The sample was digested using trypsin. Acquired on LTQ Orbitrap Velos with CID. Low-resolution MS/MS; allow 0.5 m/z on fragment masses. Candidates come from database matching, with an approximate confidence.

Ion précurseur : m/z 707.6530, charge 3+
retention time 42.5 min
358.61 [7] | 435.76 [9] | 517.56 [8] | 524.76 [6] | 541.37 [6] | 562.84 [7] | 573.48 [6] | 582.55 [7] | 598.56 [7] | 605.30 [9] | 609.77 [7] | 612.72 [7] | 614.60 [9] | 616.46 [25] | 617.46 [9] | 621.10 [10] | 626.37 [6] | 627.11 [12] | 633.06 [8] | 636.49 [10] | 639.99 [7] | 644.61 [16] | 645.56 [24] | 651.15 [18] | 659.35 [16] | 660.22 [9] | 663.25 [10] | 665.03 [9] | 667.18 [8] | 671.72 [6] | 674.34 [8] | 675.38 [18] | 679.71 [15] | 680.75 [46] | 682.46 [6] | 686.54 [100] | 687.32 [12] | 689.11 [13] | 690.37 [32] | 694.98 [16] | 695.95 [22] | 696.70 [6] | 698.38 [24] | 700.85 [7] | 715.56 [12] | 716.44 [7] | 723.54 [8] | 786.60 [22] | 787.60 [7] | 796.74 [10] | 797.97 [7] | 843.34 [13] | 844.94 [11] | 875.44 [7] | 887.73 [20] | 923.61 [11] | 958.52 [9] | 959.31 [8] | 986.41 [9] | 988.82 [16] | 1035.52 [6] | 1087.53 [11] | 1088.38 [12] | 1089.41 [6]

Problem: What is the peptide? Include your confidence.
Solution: [Acetyl]-SDQDHSMDEM[Oxidation]TAVVKIEK
Probability: 0.98
Runners-up: none found

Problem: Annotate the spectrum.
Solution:
517.56	y4+
616.46	y5+ +V
715.56	y6+ +V
786.60	y7+ +A
887.73	y8+ +T
582.55	y10++ +EM[Oxidation]
639.99	y11++ +D
665.03	y17+++
843.34	b7+
958.52	b8+ +D
1087.53	b9+ +E
923.61	b16++
598.56	y5-H2O+
573.48	y10-H2O++
694.98	b12-H2O++
617.46	y5+ isotope
716.44	y6+ isotope
787.60	y7+ isotope

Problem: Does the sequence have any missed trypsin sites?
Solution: 1 found, after K15.

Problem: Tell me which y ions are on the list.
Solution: y4, y5, y6, y7, y8, y10, y11 and y17.

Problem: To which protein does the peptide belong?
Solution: Transcription factor Sp1 (SP1, P08047), residues 2 to 19.

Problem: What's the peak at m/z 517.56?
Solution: m/z 517.56 is due to y4+, that is, the last 4 residues (KIEK), charge 1+.